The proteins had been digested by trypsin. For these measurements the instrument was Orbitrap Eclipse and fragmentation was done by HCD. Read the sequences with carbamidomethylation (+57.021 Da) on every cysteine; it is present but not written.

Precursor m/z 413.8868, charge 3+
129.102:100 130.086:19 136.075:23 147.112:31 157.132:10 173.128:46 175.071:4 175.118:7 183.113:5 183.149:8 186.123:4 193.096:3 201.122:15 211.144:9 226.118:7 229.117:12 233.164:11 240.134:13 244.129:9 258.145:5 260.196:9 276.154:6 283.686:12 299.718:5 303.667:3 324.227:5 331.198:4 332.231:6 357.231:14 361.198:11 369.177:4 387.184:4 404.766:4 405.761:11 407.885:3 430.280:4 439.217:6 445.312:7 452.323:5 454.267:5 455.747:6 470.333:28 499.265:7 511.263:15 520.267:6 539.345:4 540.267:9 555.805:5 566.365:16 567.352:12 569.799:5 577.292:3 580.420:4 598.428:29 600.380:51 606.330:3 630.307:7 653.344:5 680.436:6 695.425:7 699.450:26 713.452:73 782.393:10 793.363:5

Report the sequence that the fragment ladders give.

With m/z 413.8868 and charge 3+, the precursor has a neutral mass of 1238.639 Da.

We read the y series from the C-terminus, starting from water plus a proton (19.018):
y1 147.112: +128.094 = K
y2 276.154: +129.042 = E
y3 439.217: +163.063 = Y
y4 540.267: +101.050 = T
y5 653.344: +113.077 = L/I
y6 782.393: +129.049 = E
From the end of the y ladder to the whole peptide (MH+): 457.25 = a gap of unknown composition

What the steps support is {457.25}ELTYEK; they leave the rest open. L stands for leucine or isoleucine, which have the same mass.

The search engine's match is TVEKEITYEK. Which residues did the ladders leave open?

Gap 457.25 -> TVEK (457.254)
The peptide's calculated mass is 1238.639 Da.

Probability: 99%
Fragment matches: 129.10 -> y1-H2O; 130.09 -> y1-NH3; 136.08 -> immonium Y; 147.11 -> y1; 173.13 -> a2; 183.11 -> b2-H2O; 201.12 -> b2; 258.15 -> y2-H2O; 276.15 -> y2; 369.18 -> internal-EKE-H2O; 387.18 -> internal-EKE; 407.89 -> prec-H2O+++; 439.22 -> y3; 455.75 -> y7++; 511.26 -> y8-H2O++; 520.27 -> y8++; 540.27 -> y4; 569.80 -> y9++; 653.34 -> y5; 782.39 -> y6